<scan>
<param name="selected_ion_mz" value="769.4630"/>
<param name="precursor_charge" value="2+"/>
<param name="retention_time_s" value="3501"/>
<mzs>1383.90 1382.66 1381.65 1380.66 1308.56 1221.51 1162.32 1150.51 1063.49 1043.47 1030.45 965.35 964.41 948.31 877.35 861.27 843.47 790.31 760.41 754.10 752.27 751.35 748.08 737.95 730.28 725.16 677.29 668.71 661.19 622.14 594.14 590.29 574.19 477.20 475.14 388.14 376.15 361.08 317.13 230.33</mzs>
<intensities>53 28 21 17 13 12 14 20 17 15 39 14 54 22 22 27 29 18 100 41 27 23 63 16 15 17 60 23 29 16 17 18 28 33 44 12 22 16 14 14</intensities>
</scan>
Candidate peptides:
- (tmt)-SASVSSISLTK(tmt), 99%
Modified residues: a TMT 6/10/11-plex tag on the N-terminus and a TMT 6/10/11-plex tag on K11; Molecular formula: C61[13C]8H122N14[15N]2O22; Precursor error: -0.9 ppm; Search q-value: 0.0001; Source protein: Son of sevenless homolog 1 (SOS1, Q07889); Measured neutral mass: 1536.911 Da
Identified fragments: b1 317.13, y1 376.15, b2 388.14, b3 475.14, y2 477.20, b4 574.19, y3 590.29, b5 661.19, y4 677.29, b6-H2O 730.28, b6 748.08, precursor-H2O++ 760.41, y5 790.31, b7 861.27, y6 877.35, b8 948.31, y7 964.41, y7 isotope 965.35, b9-H2O 1043.47, y8 1063.49, y9 1150.51, y10 1221.51

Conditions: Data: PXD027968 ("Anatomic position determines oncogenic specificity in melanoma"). The sample is from Homo sapiens. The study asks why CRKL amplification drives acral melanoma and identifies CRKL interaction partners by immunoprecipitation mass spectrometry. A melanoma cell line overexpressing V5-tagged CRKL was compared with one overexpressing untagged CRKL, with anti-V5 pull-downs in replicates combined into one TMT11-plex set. The sample: strain: WM3918; material: melanoma cells; genotype: CRKL overexpression; extract: anti-V5 immunoprecipitation; multiplexed groups: V5-tagged CRKL bait (6 replicates) and untagged CRKL control (5 replicates). Proteins were cut into peptides with trypsin. Spectra were recorded on Orbitrap Fusion Lumos using CID fragmentation. Fragments were measured at unit resolution, so match them within 0.5 m/z.